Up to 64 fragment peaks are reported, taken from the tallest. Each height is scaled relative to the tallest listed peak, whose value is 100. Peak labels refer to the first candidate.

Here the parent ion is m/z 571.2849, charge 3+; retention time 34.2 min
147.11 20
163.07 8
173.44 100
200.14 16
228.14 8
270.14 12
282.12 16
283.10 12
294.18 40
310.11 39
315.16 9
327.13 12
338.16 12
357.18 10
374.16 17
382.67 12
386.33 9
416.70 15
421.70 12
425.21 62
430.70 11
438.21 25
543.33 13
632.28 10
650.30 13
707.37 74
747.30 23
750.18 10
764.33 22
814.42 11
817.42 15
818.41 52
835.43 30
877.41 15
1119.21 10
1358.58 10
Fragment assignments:
147.11: y1+ +K
294.18: y2+ +F
707.37: y6+
835.43: y7+ +Q
310.11: b3+ +(+27.99)-SGH
438.21: b4+ +K
764.33: b7+ +PDN
382.67: b7++
877.41: b8+ +I
817.42: y7-H2O+
818.41: y7-NH3+
632.28: b6-H2O+
747.30: b7-NH3+
374.16: b7-NH3++
430.70: b8-NH3++
282.12: a3+
200.14: NI-CO internal
228.14: NI internal
327.13: PDN internal
357.18: NLE internal
Putative peptide: (+27.99)-SGHKPDNIQGNLEFK - more likely than not; or SGHK(+27.99)PDNIQGNLEFK - less likely
Positional isomers that this scan does not fully resolve.
Organism: Mus musculus; Observed mass: 1710.833 Da

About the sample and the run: The sample under study is from Mus musculus. The sample was digested using trypsin. The mass spectrometer used for acquisition was Orbitrap Fusion.